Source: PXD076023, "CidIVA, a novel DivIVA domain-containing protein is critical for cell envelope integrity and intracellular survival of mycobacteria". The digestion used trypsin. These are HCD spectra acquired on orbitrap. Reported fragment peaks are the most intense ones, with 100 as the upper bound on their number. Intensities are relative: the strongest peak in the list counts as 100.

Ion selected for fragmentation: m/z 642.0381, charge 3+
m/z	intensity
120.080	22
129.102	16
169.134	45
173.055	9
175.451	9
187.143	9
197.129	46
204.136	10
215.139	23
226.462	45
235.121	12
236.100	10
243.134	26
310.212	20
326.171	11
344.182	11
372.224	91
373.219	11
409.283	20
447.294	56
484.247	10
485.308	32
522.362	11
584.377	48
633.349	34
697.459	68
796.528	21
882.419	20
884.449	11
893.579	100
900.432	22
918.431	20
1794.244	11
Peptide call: IETLGTSSEIPVLVLPAGK, 0.99
Modifications: none
Elemental formula: C87H150N20O28
Monoisotopic mass: 1923.0928 Da
Precursor mass error: -0.2 ppm
Intensity explained: 74%
Precursor neutral mass: 1923.092 Da
Ion assignments: 893.58 y(9)+, 372.22 y(4)+, 697.46 y(7)+, 447.29 y(9)++, 584.38 y(6)+, 197.13 int(PV), 169.13 int(PV-CO), 485.31 y(5)+, 243.13 b(2)+, 215.14 a(2)+, 900.43 b(9)-H2O+, 796.53 y(8)+, 409.28 int(PVLV), 310.21 int(IPV), 129.10 y(1)-H2O+, 344.18 b(3)+, 326.17 b(3)-H2O+, 522.36 int(PVLVL), 204.14 y(2)+